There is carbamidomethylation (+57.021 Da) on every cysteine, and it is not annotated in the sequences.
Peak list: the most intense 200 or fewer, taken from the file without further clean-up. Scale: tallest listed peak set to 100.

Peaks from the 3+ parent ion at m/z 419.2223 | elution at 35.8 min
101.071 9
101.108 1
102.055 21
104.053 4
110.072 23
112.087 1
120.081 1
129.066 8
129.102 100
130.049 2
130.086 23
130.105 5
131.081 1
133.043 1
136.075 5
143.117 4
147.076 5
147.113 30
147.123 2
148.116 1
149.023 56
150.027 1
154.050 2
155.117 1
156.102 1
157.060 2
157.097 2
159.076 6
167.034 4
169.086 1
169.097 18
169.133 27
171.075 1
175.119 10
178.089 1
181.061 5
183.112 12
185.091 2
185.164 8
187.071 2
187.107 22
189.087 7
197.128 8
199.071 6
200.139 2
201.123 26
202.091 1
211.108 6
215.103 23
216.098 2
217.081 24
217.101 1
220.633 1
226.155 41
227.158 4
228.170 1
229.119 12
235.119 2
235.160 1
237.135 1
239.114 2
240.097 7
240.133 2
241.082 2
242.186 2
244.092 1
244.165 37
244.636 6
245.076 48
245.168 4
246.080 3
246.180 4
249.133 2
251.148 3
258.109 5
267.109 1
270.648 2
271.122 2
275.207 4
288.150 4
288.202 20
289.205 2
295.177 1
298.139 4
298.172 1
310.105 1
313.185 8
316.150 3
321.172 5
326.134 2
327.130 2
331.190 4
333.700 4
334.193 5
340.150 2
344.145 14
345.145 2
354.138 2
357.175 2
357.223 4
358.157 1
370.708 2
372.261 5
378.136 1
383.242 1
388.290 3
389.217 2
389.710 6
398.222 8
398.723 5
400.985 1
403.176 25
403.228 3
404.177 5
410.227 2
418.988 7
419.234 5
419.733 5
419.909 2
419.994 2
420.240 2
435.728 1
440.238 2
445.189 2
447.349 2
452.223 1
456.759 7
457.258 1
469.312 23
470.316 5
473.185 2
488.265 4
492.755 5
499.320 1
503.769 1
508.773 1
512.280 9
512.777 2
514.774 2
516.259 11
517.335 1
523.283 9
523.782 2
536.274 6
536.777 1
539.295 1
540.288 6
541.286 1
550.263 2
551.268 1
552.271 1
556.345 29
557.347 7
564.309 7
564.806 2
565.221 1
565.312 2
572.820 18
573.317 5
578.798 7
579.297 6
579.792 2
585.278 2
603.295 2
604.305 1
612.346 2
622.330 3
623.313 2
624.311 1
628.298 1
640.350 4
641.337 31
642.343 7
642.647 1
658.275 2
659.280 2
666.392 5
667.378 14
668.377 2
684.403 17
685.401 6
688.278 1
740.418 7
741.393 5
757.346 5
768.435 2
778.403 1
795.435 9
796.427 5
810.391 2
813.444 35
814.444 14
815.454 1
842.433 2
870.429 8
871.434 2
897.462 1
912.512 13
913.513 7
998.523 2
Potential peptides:
1. VDEVEQSPKPK 99%
Modified residues: none | Molecular formula: C54H90N14O20 | Precursor mass error: -0.4 ppm
Peaks accounted for:
129.10,y1-H2O
226.16,y2-H2O
244.17,y2
813.44,y7
147.11,y1
556.35,y5
215.10,b2
469.31,y4
130.09,y1-NH3
187.11,a2
102.06,E immonium
684.40,y6
667.38,y6-NH3
344.15,b3
814.44,y7 iso1
912.51,y8
512.28,y9-H2O 2+
795.44,y7-H2O
101.07,Q immonium
398.22,y7-H2O 2+
313.19,internal-SPK
456.76,y8 2+
913.51,y8 iso1
578.80,y10 2+
557.35,y5 iso1
685.40,y6 iso1
579.30,y10 2+ iso1
666.39,y6-H2O
372.26,y3
130.11,y1-H2O iso1
398.72,y7-H2O 2+ iso1
470.32,y4 iso1
334.19,y6-NH3 2+
333.70,y6-H2O 2+
227.16,y2-H2O iso1
245.17,y2 iso1
316.15,a3
345.15,b3 iso1
512.78,y9-H2O 2+ iso1
473.19,internal-DEVE
668.38,y6-NH3 iso1
357.18,internal-VEQ
326.13,b3-H2O
815.45,y7 iso2
101.11,K immonium
148.12,y1 iso1
235.16,y4 2+
457.26,y8 2+ iso1
295.18,internal-SPK-H2O

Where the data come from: Species: Homo sapiens. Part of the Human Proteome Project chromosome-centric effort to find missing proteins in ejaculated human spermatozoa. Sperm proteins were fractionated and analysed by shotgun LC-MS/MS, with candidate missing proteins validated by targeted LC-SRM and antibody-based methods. Sample conditions: material: ejaculated spermatozoa. Proteolysis: trypsin. Precursor fragmentation: HCD.